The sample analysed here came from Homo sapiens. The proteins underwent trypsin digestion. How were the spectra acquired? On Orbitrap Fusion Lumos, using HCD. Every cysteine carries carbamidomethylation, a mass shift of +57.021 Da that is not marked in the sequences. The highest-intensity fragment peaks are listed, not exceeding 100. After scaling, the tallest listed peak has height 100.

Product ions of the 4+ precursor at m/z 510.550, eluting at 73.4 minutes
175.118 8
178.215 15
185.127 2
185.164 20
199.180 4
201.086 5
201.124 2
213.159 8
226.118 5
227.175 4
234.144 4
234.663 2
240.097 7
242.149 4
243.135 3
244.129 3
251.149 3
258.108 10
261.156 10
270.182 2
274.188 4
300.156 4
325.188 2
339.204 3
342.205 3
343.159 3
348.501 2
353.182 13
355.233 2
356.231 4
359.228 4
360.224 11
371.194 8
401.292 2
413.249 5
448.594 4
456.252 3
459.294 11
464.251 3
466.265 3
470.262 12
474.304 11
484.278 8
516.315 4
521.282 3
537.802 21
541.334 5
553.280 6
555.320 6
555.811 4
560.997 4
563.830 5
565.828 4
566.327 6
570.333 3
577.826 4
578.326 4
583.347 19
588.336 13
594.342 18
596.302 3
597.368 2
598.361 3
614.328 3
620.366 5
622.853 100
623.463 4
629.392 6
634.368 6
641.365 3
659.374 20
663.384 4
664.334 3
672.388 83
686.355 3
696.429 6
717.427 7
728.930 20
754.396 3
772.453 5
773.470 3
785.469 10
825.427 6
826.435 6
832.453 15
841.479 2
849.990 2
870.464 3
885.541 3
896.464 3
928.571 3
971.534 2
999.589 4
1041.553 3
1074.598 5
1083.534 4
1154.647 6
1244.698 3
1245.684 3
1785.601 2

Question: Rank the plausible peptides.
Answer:
  VIEQLLVGLK[GG]DKDTVVR (confidence 99%)

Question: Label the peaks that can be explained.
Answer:
175.118 → y1
274.188 → y2
474.304 → y4
717.427 → y6
832.453 → y7
1074.598 → y8
537.802 → y8^2
594.342 → y9^2
1244.698 → y10
622.853 → y10^2
672.388 → y11^2
448.594 → y11^3
728.930 → y12^2
785.469 → y13^2
213.159 → b2
342.205 → b3
470.262 → b4
583.347 → b5
696.429 → b6
356.231 → y3-NH3
663.384 → y11-H2O^2
185.164 → a2
199.180 → LL-CO internal
201.124 → TV internal
227.175 → LL internal
240.097 → EQ-H2O internal
242.149 → QL internal
243.135 → IE internal
244.129 → DK internal
258.108 → EQ internal
270.182 → LVG internal
353.182 → IEQ-H2O internal
355.233 → QLL internal
371.194 → IEQ internal
413.249 → GLK[GG] internal
484.278 → IEQL internal

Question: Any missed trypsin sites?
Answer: 1 found, after K12.